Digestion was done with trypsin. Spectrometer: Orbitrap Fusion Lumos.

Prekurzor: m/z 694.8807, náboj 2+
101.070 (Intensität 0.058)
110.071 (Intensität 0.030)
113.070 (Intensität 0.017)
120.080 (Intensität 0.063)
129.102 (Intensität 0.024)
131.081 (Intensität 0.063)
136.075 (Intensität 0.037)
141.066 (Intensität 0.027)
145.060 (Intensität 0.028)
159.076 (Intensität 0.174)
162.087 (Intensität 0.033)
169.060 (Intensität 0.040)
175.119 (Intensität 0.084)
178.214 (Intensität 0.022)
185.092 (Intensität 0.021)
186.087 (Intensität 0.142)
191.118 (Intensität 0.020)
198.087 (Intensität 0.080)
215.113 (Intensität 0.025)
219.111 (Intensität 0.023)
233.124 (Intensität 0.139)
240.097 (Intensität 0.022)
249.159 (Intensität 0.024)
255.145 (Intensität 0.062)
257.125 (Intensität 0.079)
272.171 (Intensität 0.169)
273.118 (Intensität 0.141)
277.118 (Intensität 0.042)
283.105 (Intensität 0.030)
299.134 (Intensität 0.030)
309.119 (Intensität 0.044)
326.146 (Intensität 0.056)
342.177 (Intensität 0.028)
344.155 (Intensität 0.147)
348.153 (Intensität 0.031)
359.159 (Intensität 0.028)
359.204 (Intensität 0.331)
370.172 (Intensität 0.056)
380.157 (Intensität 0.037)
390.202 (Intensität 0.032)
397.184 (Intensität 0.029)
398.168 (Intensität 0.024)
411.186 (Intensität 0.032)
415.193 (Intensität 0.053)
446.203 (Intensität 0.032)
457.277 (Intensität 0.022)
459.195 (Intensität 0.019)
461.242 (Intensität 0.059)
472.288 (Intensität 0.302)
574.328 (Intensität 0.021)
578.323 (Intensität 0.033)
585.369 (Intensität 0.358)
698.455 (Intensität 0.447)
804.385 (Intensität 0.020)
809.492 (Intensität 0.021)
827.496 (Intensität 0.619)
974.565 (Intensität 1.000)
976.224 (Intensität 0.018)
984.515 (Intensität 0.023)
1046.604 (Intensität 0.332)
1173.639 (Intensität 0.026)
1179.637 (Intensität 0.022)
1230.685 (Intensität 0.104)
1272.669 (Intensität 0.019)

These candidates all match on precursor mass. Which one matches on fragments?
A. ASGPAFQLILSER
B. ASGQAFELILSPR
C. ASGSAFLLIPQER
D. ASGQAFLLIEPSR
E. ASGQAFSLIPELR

Answer: B (ASGQAFELILSPR). Count of matched b and y ions: 4 for A, 13 for B, 4 for C, 9 for D and 8 for E.

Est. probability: 0.99
Ions assigned: 101.070 imm. Q, 120.080 imm. F, 131.081 a2, 141.066 b2-H2O, 145.060 int(SG), 159.076 b2, 175.119 y1, 185.092 int(SP), 186.087 int(GQ), 191.118 int(AF-CO), 198.087 b3-H2O, 219.111 int(AF), 255.145 y2-NH3, 257.125 int(GQA), 272.171 y2, 273.118 int(SGQ), 277.118 int(FE), 326.146 b4-H2O, 342.177 y3-NH3, 344.155 b4, 348.153 int(AFE), 359.204 y3, 390.202 int(FEL), 397.184 b5-H2O, 398.168 b5-NH3, 415.193 b5, 461.242 int(AFEL), 472.288 y4, 578.323 y10-H2O^2, 585.369 y5, 698.455 y6, 804.385 b8, 809.492 y7-H2O, 827.496 y7, 974.565 y8, 1230.685 y11